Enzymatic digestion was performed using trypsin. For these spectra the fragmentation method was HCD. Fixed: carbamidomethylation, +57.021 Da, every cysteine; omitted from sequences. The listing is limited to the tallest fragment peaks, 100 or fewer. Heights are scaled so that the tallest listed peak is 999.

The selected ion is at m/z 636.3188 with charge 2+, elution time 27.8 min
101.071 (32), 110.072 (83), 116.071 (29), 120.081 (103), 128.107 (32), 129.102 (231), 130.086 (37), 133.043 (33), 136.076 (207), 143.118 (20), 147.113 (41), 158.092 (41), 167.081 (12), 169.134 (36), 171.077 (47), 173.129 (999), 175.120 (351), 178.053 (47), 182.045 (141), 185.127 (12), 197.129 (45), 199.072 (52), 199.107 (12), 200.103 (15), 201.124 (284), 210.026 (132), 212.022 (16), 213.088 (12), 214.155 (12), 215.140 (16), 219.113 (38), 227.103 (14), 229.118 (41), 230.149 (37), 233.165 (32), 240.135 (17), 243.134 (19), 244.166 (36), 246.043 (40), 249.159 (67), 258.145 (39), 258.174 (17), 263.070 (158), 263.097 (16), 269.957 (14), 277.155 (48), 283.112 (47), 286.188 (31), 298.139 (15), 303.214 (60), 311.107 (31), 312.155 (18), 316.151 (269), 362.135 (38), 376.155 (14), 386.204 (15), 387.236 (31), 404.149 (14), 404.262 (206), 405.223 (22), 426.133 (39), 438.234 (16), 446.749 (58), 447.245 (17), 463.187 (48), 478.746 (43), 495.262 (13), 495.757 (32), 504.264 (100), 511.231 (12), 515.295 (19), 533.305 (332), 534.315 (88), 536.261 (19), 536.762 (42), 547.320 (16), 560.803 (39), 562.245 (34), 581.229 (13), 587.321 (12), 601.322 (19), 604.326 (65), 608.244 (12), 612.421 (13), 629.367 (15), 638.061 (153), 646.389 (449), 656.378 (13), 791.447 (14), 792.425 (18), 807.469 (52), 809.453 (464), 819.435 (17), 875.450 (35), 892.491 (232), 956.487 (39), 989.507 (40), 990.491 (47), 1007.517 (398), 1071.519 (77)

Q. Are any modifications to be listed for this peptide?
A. Yes: oxidation on M4.

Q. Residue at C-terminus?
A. R = arginine.

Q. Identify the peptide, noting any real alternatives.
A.
1. SLDM(ox)YLETKR | firm, 99%

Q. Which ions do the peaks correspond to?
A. 136.076 imm(Y), 158.092 y1-NH3, 173.129 a2, 175.120 y1, 201.124 b2, 215.140 internal LE-CO, 229.118 internal LD, 230.149 internal TK, 243.134 internal LE, 249.159 internal YL-CO, 263.070 internal DM(ox), 277.155 internal YL, 283.112 internal M(ox)Y-CO, 286.188 y2-NH3, 298.139 b3-H2O, 303.214 y2, 311.107 internal M(ox)Y, 316.151 b3, 376.155 internal LDM(ox), 387.236 y3-NH3, 404.262 y3, 426.133 internal DM(ox)Y, 446.749 y7-CH4SO^2+, 463.187 b4, 478.746 y7^2+, 504.264 y8-CH4SO^2+, 515.295 y4-H2O, 533.305 y4, 536.261 y8^2+, 608.244 b5-H2O, 629.367 y5-NH3, 646.389 y5, 791.447 y6-H2O, 792.425 y6-NH3, 809.453 y6, 892.491 y7-CH4SO, 956.487 y7, 1007.517 y8-CH4SO, 1071.519 y8

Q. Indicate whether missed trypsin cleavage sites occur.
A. 1; cleavage was missed after K9.

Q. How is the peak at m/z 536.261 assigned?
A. That's y8^2+ at m/z 536.261, in other words the last 8 residues (DMYLETKR), charge 2+.